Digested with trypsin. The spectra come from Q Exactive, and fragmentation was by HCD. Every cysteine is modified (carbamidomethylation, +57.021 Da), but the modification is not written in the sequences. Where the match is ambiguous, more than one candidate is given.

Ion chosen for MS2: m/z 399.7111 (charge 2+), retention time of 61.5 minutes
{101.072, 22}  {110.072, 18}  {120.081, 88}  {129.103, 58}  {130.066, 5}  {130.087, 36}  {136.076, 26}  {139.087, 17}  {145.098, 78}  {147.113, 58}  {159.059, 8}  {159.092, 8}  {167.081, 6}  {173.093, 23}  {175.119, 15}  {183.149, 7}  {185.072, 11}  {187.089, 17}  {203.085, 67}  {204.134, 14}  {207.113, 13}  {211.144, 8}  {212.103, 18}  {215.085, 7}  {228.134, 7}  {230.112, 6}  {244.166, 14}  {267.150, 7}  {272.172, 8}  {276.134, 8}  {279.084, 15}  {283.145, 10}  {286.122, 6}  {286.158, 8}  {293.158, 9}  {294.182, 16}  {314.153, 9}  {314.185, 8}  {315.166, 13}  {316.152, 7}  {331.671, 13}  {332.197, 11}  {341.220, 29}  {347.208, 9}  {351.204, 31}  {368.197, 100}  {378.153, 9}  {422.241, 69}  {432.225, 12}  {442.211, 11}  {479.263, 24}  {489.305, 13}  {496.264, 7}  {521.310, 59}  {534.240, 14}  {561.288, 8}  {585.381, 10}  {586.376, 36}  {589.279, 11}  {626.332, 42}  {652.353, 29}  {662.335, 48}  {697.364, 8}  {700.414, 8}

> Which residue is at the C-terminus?
Lysine (K).

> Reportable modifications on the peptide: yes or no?
No, none to report.

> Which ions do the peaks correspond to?
147.113 y1, 204.134 y2, 332.197 y3, 479.263 y4, 626.332 y5, 697.364 y6, 173.093 b2, 129.103 y1-H2O, 130.087 y1-NH3, 314.185 y3-H2O, 315.166 y3-NH3, 145.098 a2, 101.072 immonium Q, 120.081 immonium F

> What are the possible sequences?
{"TAFFQGK": "99%"}

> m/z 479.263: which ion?
The peak at m/z 479.263 is assigned to y4, which represents the last 4 residues (FQGK), charge 1+.

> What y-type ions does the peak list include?
y1, y2, y3, y4, y5 and y6.

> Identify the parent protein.
Sterol carrier protein 2 (SCP2, Q07598, Gallus gallus), residues 516 to 522 (not unique: other genes encoding it, 3).

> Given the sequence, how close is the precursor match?
We calculate m/z 399.7109, so the error is +0.6 ppm.